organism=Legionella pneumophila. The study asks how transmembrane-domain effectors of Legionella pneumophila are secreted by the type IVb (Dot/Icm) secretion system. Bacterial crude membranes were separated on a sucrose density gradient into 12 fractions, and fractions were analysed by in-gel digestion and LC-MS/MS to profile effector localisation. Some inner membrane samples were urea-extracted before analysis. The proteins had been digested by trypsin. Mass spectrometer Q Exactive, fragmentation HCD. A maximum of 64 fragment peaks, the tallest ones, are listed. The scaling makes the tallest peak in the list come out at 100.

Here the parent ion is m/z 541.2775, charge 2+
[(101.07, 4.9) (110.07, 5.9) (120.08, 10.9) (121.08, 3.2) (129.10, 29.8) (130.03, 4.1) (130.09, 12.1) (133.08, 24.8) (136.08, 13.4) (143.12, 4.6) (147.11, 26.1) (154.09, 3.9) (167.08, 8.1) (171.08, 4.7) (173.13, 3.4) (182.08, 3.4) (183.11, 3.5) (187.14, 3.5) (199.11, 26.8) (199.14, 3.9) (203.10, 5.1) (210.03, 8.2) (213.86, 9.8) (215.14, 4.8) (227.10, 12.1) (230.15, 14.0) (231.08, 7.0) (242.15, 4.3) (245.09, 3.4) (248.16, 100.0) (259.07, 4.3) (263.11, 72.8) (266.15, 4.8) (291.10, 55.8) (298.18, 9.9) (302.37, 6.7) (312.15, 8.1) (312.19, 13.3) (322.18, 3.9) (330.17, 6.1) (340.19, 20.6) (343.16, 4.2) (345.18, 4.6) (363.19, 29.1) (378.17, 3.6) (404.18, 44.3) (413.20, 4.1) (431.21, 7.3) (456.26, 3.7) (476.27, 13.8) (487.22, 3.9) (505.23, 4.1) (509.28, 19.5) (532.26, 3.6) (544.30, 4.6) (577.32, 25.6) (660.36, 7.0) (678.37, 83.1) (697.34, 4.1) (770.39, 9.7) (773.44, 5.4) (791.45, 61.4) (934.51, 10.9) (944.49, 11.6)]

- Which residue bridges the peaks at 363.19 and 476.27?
  Subtraction gives 113.08, which matches the residue mass of leucine or isoleucine (L/I) (113.08).

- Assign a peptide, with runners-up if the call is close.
  M(+15.99)E(+14.02)ITTIDTK
ID confidence: very likely, 90%
Other contenders: n/a

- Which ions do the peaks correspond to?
  129.10: y1-H2O+ | 130.09: y1-NH3+ | 147.11: y1+ | 187.14: IT-CO internal | 203.10: TT internal | 215.14: IT internal | 227.10: b2-CH4SO+ | 230.15: y2-H2O+ | 248.16: y2+ | 263.11: a2+ | 291.10: b2+ | 312.15: TID-H2O internal | 330.17: TID internal | 340.19: b3-CH4SO+ | 345.18: y3-H2O+ | 363.19: y3+ | 404.18: b3+ | 431.21: TTID internal | 476.27: y4+ | 487.22: b4-H2O+ | 505.23: b4+ | 509.28: p-CH4SO++ | 577.32: y5+ | 660.36: y6-H2O+ | 678.37: y6+ | 770.39: b7-CH4SO+ | 773.44: y7-H2O+ | 791.45: y7+ | 934.51: y8+

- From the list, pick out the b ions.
  b2, b3 and b4.

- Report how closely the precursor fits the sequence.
  Calc. m/z 541.2759, error +2.9 ppm.

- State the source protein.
  Large ribosomal subunit protein uL4 (rplD, Q5ZYP2), residues 2 to 10.